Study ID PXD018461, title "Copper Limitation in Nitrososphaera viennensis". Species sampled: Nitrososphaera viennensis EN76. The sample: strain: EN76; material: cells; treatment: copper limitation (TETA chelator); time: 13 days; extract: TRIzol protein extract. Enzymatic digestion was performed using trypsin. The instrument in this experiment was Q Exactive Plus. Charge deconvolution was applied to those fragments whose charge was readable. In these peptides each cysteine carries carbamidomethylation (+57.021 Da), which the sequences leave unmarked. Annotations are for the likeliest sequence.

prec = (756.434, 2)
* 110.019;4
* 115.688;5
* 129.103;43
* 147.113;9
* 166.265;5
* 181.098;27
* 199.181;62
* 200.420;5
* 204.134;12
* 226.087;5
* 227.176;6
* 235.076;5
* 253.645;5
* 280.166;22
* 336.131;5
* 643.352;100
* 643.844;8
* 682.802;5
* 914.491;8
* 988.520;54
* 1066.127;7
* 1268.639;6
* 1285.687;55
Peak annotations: y1 (147.113), y2 (204.134), y9 (988.520), y12 (1285.687), y12²⁺ (643.352), b2 (227.176), y1-H2O (129.103), a2 (199.181)
First choice: LIPTVPMRGTLEGK
Assignment confidence: 90%
PTMs: none
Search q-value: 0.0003
Protein match: Putative agmatinase (NVIE_008350, A0A060HHL2)
Position in protein: 58-71
Neutral mass: 1510.853 Da
Order not fixed by the main ion series: P3-V5, P6-E12